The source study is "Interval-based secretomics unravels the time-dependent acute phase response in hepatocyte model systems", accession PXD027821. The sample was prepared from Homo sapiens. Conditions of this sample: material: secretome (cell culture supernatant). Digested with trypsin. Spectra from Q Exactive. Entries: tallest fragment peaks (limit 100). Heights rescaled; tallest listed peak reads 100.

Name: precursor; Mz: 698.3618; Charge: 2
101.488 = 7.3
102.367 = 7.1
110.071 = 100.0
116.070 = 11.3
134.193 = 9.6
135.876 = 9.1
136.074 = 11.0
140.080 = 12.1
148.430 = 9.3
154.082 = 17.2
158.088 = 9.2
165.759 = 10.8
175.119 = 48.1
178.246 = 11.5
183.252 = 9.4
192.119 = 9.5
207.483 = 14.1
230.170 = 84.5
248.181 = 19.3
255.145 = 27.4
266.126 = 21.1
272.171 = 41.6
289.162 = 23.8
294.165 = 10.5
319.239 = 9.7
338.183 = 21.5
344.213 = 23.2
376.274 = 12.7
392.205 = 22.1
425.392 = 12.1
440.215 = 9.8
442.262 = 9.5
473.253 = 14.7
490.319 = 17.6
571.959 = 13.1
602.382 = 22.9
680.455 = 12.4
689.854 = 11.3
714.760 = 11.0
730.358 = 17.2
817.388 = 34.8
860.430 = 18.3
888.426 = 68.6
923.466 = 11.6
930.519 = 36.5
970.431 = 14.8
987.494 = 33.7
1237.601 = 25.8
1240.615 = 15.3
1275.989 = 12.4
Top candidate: [TMT6plex]-NEQESAVHPR (99%)
Modified residues: a TMT 6/10/11-plex tag on the N-terminus | Theoretical neutral mass: 1394.7105 Da | Error: -1.1 ppm | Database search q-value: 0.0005 | Source protein: Drebrin-like protein (DBNL, Q9UJU6) | Protein's organism: Homo sapiens | Neutral mass: 1394.709 Da | Residues whose order the peaks leave open: Q3-E4
Matched peaks: y(1) (175.119) | y(2) (272.171) | y(8) (923.466) | b(1) (344.213) | b(2) (473.253) | b(4) (730.358) | b(5) (817.388) | b(6) (888.426) | b(7) (987.494) | y(2)-NH3 (255.145) | y(3)-NH3 (392.205) | a(6) (860.430) | parent-NH3²⁺ (689.854) | H immonium (110.071) | whole tag (230.170)